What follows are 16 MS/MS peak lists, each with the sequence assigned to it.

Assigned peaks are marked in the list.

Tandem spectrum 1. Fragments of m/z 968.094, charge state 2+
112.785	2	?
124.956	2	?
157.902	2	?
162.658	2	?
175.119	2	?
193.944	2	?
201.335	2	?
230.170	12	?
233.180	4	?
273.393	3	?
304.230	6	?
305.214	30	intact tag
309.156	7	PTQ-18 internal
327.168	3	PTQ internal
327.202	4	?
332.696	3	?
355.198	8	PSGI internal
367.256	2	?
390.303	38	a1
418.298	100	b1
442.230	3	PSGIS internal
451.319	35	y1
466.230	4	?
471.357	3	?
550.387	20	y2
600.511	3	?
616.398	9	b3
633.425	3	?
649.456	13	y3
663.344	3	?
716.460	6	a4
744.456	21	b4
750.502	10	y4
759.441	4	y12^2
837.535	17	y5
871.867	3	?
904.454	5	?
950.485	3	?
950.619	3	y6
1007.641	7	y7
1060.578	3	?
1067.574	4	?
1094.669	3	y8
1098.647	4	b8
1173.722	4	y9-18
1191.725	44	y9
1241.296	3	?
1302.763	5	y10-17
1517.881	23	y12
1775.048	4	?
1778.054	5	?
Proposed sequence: [TMTpro]-LPTQPSGISTVVK[TMTpro] (0.99)
PTMs: a TMTpro tag on the N-terminus and a TMTpro tag on K13; Monoisotopic mass: 1934.1698 Da; Protein: Low-density lipoprotein receptor-related protein 2 (Lrp2, A2ARV4)

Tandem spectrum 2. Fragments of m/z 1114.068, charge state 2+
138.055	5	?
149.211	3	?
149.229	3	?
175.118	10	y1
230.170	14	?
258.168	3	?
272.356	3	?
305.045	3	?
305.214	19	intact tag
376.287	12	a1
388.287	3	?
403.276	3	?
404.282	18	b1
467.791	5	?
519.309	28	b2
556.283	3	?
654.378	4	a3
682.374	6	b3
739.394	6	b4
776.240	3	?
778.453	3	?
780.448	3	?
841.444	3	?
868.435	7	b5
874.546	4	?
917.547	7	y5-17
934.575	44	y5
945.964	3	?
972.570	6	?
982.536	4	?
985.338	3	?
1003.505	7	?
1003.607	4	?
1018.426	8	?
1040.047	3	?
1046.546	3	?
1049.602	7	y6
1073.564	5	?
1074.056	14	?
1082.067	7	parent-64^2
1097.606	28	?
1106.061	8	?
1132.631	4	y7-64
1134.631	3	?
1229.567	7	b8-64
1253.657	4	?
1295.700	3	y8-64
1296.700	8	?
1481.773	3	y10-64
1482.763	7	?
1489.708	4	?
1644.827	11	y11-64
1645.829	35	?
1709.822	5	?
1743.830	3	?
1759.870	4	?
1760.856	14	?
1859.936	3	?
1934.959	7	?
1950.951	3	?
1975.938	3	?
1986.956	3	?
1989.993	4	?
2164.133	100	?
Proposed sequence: [TMTpro]-VDYGEYM[Oxidation]DK[TMTpro]NNVR (0.99)
PTMs: a TMTpro tag on the N-terminus, oxidation on M7 and a TMTpro tag on K9; Monoisotopic mass: 2226.1236 Da; Protein: Single-stranded DNA-binding protein, mitochondrial (Ssbp1, Q9CYR0)

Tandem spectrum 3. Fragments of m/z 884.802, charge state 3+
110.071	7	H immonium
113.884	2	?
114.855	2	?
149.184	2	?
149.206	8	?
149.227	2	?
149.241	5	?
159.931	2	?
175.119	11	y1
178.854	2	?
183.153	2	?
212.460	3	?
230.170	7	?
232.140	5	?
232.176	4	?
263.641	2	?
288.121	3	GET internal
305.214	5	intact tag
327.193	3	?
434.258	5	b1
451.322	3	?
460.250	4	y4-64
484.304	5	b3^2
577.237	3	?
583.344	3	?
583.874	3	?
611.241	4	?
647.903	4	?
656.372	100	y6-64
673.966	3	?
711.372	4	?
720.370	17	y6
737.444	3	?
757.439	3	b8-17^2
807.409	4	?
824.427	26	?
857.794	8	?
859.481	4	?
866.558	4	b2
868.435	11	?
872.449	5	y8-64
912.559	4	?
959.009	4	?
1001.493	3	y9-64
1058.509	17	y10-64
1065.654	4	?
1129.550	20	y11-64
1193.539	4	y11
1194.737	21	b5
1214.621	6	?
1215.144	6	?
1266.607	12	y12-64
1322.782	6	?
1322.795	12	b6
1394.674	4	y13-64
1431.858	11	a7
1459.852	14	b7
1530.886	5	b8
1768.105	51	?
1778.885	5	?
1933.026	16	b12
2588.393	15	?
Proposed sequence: [TMTpro]-EK[TMTpro]TVQQHAGETDPVTTM[Oxidation]R (0.99)
PTMs: a TMTpro tag on the N-terminus, a TMTpro tag on K2 and oxidation on M17; Monoisotopic mass: 2651.3834 Da; Protein: Hydroxyacylglutathione hydrolase, mitochondrial (Hagh, Q99KB8)

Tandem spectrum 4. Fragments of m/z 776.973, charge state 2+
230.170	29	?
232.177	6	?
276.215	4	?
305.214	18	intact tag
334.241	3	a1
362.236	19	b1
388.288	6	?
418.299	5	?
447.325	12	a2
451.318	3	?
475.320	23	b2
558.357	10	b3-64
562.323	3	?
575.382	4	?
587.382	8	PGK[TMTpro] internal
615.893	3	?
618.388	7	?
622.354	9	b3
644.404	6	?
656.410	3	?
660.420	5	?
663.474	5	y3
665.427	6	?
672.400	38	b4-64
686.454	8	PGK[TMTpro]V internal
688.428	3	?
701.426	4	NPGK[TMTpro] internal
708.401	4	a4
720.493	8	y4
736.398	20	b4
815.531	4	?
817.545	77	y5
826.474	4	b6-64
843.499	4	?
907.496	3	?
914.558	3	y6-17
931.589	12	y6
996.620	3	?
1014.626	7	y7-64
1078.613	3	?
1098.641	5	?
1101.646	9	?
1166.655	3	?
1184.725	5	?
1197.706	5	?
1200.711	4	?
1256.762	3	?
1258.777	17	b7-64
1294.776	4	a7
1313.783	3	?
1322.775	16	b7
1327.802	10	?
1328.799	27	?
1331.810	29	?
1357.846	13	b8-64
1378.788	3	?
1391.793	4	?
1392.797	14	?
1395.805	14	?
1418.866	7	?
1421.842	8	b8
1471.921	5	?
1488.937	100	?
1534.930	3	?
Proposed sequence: [TMTpro]-GLM[Oxidation]NPGK[TMTpro]VL (0.99)
PTMs: a TMTpro tag on the N-terminus, oxidation on M3 and a TMTpro tag on K7; Monoisotopic mass: 1551.9304 Da; Protein: Probable D-lactate dehydrogenase, mitochondrial (Ldhd, Q7TNG8)

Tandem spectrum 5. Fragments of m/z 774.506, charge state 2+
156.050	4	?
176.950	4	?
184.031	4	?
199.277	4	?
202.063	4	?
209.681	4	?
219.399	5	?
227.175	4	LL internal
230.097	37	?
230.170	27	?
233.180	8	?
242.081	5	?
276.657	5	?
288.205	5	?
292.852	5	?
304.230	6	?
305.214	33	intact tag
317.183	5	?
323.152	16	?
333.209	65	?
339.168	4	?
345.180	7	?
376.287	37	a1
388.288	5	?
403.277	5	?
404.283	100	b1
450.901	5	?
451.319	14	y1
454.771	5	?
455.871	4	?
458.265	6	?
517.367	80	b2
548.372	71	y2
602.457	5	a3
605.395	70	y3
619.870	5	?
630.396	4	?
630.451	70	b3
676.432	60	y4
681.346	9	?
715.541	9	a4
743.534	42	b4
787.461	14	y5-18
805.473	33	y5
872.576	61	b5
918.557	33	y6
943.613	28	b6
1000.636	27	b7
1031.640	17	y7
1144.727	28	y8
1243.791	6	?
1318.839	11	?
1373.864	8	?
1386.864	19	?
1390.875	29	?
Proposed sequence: [TMTpro]-VLLLEAGPK[TMTpro] (0.99)
PTMs: a TMTpro tag on the N-terminus and a TMTpro tag on K9; Monoisotopic mass: 1546.9944 Da; Protein: Choline dehydrogenase, mitochondrial (Chdh, Q8BJ64)

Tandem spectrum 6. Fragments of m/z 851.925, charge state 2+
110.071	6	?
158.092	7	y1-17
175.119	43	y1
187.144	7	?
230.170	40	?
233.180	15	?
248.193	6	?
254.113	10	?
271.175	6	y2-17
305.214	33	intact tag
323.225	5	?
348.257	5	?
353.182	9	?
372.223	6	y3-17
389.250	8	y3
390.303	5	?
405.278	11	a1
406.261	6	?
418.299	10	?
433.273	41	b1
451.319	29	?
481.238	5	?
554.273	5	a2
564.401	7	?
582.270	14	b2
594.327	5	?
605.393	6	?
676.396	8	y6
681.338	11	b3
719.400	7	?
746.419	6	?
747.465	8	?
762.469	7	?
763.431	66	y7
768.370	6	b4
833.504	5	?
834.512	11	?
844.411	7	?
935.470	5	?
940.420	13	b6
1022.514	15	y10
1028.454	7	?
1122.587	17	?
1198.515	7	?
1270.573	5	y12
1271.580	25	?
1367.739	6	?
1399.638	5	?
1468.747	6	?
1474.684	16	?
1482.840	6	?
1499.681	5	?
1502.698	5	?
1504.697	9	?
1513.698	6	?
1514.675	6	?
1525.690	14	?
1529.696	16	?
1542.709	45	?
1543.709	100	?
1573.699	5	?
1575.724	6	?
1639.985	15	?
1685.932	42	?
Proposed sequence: [+304.2071]-QC[+45.9877]VSGDSSTVTLR (0.90)
Protein: Probable cysteine--tRNA ligase, mitochondrial (Cars2, Q8BYM8)

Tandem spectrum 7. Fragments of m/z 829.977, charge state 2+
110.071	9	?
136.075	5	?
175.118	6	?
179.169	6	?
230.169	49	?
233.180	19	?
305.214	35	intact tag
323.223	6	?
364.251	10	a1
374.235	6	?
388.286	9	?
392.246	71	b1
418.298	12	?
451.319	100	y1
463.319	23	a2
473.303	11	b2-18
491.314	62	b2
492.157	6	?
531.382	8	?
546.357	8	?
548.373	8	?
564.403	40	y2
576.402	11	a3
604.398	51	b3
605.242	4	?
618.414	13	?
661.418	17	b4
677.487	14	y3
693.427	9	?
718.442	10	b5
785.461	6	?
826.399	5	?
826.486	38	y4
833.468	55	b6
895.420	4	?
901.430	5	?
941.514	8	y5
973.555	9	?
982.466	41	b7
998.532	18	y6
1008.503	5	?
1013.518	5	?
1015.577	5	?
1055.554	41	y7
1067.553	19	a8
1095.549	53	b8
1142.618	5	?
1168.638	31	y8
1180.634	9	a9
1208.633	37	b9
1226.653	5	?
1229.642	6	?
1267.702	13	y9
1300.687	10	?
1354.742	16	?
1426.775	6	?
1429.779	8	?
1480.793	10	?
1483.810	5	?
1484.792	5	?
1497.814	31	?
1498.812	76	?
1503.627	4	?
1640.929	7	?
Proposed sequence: [+304.2071]-SVLGGDC[+45.9877]LLK[+304.2071] (0.90)
Protein: Tyrosine-protein kinase CSK (Csk, P41241)

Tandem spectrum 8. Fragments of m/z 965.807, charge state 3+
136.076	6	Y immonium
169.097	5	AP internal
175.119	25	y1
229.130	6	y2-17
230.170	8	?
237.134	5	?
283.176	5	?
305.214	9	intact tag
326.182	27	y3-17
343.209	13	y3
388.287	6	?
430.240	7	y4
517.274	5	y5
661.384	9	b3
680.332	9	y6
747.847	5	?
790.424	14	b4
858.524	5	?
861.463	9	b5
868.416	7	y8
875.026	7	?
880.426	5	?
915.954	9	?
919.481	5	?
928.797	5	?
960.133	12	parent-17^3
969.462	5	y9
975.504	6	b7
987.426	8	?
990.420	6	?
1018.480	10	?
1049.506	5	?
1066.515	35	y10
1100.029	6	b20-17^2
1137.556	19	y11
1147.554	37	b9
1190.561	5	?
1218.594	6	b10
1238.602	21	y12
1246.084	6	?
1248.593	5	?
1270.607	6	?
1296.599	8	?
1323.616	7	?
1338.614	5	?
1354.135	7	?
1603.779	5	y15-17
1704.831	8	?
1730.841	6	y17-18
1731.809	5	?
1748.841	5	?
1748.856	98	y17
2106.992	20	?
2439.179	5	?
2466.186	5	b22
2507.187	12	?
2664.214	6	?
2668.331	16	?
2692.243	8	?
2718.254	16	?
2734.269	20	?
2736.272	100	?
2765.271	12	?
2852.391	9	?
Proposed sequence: [Acetyl]-ADK[TMTpro]EAGGGDAGPRETAPTSTYSSPAR (0.99)
PTMs: acetylation on the N-terminus and a TMTpro tag on K3; Monoisotopic mass: 2894.3967 Da; Protein: Heat shock 70 kDa protein 12A (Hspa12a, Q8K0U4)

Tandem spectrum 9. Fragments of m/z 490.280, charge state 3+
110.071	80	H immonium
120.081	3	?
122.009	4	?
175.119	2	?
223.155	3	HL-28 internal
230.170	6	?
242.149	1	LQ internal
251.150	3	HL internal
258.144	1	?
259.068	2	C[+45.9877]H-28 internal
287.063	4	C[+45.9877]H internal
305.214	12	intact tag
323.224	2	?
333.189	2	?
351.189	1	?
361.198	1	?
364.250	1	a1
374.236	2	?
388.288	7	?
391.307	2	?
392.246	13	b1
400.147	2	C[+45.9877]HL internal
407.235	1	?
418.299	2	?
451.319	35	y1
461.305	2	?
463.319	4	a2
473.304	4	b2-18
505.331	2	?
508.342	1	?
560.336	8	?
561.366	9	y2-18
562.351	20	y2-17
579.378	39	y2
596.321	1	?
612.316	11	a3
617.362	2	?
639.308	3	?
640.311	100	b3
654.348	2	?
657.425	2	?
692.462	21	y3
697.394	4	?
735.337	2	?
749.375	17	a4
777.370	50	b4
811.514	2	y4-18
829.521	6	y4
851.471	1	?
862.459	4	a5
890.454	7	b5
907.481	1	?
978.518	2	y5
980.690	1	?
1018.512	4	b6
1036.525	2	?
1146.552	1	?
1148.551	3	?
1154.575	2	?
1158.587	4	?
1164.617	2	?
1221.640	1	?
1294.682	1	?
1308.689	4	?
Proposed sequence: [+304.2071]-SVC[+45.9877]HLQK[+304.2071] (0.90)
Protein: Annexin A2 (Anxa2, P07356)

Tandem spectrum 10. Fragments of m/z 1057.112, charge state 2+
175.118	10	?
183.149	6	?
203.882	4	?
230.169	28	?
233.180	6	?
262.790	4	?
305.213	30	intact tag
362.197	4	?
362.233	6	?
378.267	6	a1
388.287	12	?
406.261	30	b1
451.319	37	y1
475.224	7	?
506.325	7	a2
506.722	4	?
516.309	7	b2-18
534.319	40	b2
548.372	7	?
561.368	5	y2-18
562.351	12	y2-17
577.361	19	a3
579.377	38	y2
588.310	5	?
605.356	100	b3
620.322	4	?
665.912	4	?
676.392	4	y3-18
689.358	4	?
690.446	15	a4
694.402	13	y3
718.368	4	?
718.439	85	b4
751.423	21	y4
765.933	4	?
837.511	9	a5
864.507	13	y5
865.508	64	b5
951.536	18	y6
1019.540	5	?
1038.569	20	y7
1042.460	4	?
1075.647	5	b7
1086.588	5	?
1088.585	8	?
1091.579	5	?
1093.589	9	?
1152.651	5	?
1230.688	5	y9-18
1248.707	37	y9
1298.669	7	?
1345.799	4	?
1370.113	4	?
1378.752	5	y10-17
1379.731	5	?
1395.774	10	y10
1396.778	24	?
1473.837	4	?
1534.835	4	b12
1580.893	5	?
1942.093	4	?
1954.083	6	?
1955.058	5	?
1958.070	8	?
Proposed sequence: [TMTpro]-TQAIFPISSLGDQK[TMTpro] (0.99)
PTMs: a TMTpro tag on the N-terminus and a TMTpro tag on K14; Monoisotopic mass: 2112.2076 Da; Protein: Protein 4.2 (Epb42, P49222)

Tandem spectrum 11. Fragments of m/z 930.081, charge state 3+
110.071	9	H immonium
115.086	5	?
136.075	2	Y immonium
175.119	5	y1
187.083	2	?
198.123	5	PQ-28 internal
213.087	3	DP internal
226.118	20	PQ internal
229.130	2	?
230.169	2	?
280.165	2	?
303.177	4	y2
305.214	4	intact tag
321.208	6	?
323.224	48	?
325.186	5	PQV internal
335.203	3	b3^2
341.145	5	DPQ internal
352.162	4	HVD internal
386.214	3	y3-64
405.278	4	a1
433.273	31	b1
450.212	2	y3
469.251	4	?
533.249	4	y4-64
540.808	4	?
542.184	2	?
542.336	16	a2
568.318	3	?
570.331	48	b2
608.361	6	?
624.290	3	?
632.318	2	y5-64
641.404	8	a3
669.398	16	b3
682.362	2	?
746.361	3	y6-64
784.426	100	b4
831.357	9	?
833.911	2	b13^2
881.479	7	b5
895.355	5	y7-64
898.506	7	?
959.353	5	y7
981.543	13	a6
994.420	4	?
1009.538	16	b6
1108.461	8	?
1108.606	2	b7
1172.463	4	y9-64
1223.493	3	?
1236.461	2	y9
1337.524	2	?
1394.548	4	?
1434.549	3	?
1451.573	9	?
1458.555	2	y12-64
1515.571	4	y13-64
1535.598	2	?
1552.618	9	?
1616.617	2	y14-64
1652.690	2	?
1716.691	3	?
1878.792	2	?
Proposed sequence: [+304.2071]-QHVDPQVTGGNDNYC[+45.9877]NVM[+15.9949]M[+15.9949]QR (0.90)
Protein: Ribonuclease 4 (Rnase4, Q8C7E4)

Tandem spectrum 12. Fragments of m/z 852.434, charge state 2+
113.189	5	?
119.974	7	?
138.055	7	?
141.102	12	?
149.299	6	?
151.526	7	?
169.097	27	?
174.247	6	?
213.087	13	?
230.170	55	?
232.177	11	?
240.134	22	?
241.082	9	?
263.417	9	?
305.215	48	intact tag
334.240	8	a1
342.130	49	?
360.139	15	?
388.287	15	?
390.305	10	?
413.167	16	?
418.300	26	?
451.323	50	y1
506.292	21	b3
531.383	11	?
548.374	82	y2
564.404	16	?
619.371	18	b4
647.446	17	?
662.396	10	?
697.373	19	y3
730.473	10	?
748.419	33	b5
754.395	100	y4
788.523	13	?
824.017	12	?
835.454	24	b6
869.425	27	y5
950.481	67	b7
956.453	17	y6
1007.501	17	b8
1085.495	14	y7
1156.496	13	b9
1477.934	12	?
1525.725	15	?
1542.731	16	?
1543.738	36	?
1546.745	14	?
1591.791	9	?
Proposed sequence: [+304.2071]-GGSLESDGC[+45.9877]PK[+304.2071] (0.90)
Protein: Methyl-CpG-binding protein 2 (Mecp2, Q9Z2D6)

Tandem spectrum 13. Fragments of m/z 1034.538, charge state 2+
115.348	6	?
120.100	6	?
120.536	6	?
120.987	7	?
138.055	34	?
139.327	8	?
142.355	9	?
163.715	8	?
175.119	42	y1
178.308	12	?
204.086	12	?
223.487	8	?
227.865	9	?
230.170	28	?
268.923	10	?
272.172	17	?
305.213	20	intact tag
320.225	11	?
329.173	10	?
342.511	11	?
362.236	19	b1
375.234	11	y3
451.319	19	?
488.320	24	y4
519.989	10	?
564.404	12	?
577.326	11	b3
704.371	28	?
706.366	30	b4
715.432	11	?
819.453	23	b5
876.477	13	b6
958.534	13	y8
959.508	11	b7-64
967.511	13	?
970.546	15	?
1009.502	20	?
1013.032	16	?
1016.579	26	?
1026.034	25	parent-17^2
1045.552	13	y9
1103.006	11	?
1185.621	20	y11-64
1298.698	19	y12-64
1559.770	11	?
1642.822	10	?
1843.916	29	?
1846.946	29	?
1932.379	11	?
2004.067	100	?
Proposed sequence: [TMTpro]-GSQELGM[Oxidation]SNVQELSLR (0.99)
PTMs: a TMTpro tag on the N-terminus and oxidation on M7; Monoisotopic mass: 2067.0591 Da; Protein: Brefeldin A-inhibited guanine nucleotide-exchange protein 1 (Arfgef1, G3X9K3)

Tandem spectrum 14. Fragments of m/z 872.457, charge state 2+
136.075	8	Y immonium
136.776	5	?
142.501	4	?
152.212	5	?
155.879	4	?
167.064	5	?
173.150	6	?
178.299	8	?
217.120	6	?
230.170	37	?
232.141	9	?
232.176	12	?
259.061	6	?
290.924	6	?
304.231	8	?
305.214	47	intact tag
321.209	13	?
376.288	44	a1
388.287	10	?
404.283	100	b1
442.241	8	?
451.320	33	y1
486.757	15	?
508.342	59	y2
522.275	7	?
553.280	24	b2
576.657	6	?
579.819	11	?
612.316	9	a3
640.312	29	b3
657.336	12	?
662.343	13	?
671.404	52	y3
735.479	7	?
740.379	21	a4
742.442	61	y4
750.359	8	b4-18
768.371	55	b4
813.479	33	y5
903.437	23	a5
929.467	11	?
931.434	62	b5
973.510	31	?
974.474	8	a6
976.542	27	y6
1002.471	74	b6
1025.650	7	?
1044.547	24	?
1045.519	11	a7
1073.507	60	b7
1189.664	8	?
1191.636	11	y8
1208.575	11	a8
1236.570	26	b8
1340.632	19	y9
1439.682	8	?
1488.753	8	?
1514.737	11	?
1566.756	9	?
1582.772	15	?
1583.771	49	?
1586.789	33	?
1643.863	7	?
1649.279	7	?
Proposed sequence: [+304.2071]-VC[+45.9877]SQYAAYGK[+304.2071] (0.90)
Protein: Vitamin D-binding protein (Gc, P21614)

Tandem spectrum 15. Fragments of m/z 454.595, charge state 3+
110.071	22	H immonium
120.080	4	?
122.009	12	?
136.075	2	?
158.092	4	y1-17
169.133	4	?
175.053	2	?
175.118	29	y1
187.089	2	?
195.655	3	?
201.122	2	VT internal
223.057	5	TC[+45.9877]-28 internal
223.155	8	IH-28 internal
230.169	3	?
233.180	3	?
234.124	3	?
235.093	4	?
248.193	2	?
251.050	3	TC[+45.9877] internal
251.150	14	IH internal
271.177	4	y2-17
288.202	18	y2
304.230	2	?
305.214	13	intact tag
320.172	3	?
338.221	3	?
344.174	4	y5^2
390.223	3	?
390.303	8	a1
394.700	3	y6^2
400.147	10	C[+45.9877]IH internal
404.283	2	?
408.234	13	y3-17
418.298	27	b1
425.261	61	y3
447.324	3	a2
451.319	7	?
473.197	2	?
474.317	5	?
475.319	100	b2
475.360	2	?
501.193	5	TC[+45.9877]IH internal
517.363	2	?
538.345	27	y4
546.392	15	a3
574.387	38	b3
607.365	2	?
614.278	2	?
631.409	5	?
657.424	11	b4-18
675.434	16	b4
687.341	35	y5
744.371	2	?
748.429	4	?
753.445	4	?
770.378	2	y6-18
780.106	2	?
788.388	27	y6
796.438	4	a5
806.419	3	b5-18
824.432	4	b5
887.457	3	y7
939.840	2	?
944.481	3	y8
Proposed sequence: [+304.2071]-LGVTC[+45.9877]IHIR (0.90)
Protein: Magnesium-dependent phosphatase 1 (Mdp1, Q9D967)

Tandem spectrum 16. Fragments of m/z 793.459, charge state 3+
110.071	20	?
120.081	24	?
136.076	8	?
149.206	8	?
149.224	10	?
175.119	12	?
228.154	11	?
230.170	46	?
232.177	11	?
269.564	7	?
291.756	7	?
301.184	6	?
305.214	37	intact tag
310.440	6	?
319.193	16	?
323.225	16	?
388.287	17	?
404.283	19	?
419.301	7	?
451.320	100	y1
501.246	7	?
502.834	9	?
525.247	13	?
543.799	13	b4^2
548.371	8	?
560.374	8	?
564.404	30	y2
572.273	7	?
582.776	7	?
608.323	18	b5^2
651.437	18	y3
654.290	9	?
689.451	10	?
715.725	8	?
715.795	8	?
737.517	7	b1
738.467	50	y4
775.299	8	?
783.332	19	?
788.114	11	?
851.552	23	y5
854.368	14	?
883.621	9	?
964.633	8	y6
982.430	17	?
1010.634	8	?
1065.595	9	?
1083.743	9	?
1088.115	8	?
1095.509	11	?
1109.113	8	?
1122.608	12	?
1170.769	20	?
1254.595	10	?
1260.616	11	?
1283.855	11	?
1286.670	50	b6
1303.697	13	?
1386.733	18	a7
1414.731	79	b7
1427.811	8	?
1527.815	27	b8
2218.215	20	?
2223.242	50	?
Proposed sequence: [+304.2071]-K[+304.2071]C[+45.9877]AEEAQLISSLK[+304.2071] (0.90)
Protein: Epidermal growth factor receptor substrate 15 (Eps15, P42567)

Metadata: Species of origin: Mus musculus. The proteins underwent trypsin digestion. For these measurements the instrument was Orbitrap Fusion Lumos.